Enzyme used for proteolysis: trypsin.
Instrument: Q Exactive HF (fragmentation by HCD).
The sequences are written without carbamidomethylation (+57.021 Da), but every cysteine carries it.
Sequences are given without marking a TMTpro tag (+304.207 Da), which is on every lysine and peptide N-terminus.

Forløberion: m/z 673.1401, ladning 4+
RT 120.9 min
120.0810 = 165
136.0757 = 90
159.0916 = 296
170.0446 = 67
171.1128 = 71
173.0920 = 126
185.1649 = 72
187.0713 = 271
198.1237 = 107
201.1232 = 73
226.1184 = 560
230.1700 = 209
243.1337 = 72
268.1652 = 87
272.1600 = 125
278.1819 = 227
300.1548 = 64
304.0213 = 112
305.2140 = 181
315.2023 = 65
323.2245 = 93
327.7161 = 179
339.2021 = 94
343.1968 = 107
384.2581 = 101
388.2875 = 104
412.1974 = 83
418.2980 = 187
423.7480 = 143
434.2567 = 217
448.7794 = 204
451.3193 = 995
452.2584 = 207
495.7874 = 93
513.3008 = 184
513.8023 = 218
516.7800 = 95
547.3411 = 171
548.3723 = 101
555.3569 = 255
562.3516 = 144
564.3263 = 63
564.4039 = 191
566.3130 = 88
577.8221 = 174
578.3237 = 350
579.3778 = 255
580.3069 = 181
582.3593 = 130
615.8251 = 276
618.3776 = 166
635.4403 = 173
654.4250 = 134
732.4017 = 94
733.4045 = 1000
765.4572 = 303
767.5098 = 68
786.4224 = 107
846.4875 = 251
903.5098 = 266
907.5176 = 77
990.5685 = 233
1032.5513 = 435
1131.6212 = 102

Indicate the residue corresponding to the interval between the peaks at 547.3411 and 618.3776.
The match is alanine (A): gap 71.0365, residue mass 71.0371.

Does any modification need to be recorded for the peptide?
No, none.

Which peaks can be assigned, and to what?
451.3193,y(1)+ +K
579.3778,y(2)+ +Q
765.4572,y(3)+ +W
990.5685,y(5)+ +PQ
495.7874,y(5)++
434.2567,b(1)+ +E
547.3411,b(2)+ +I
618.3776,b(3)+ +A
733.4045,b(4)+ +D
846.4875,b(5)+ +L
903.5098,b(6)+ +G
1032.5513,b(7)+ +E
1131.6212,b(8)+ +V
562.3516,y(2)-NH3+
171.1128,LG internal
173.0920,AT internal
187.0713,AD internal
198.1237,PQ-CO internal
226.1184,PQ internal
272.1600,TAV internal
300.1548,IAD internal
339.2021,IPQ internal
343.1968,ATAV internal
412.1974,PQW internal
159.0916,W immonium
305.2140,cleaved tag

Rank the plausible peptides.
#1 EIADLGEVLATAVIPQWQK: 0.99